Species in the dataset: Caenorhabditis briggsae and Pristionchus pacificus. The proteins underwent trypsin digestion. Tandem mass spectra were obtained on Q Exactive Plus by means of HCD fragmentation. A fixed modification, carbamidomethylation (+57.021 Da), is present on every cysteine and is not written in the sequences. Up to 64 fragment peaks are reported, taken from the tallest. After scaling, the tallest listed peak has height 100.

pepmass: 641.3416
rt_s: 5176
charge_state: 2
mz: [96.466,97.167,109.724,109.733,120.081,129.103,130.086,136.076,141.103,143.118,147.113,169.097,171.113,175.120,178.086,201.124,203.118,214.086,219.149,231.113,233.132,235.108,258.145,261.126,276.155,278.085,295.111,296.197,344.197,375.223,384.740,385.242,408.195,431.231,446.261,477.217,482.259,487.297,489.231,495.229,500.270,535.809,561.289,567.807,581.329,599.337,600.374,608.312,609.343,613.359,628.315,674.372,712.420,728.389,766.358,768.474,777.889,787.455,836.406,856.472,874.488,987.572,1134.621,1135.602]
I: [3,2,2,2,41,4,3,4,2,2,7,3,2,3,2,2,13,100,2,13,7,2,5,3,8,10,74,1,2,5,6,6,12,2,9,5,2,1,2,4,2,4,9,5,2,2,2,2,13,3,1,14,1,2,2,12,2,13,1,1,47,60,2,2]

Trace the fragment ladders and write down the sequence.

The neutral mass of the precursor (m/z 641.3416, 2+) is 1280.669 Da.

The y ladder begins at 19.018 (water plus a proton) and is read from the C-terminus:
y1 147.113: +128.095 = K
y2 276.155: +129.042 = E
y3 375.223: +99.068 = V
y4 446.261: +71.038 = A
y5 561.289: +115.028 = D
y6 674.372: +113.083 = L/I
y7 787.455: +113.083 = L/I
y8 874.488: +87.033 = S
y9 987.572: +113.084 = L/I
The last y ion falls 294.10 short of MH+, which corresponds to a gap that could be F + M(+15.99), or M + Y

b series, N-terminal residue first, counted from a proton (1.007):
b2 295.111: +294.104 = a gap that could be F + M(+15.99), or M + Y
b3 408.195: +113.084 = L/I
b4 495.229: +87.034 = S
b5 608.312: +113.083 = L/I

The steps fix {294.104}LSLLDAVEK, where a mass stands for residues that they leave open. L stands for leucine or isoleucine, which have the same mass.

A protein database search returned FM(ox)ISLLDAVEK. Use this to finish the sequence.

Gap 294.104 -> FM(ox) (294.104)
Its calculated mass is 1280.669 Da, and the precursor gives 1280.669.

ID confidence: 0.99
Interpreted peaks: 147.113 (y1), 276.155 (y2), 375.223 (y3), 446.261 (y4), 561.289 (y5), 674.372 (y6), 787.455 (y7), 874.488 (y8), 987.572 (y9), 567.807 (y10^2+), 295.111 (b2), 408.195 (b3), 495.229 (b4), 608.312 (b5), 129.103 (y1-H2O), 130.086 (y1-NH3), 258.145 (y2-H2O), 856.472 (y8-H2O), 535.809 (y10-CH4SO^2+), 231.113 (b2-CH4SO), 344.197 (b3-CH4SO), 431.231 (b4-CH4SO), 477.217 (b4-H2O), 609.343 (precursor-CH4SO^2+), 143.118 (int. AV-CO), 171.113 (int. AV), 201.124 (int. IS), 233.132 (int. M(ox)I-CO), 261.126 (int. M(ox)I), 120.081 (Imm-F)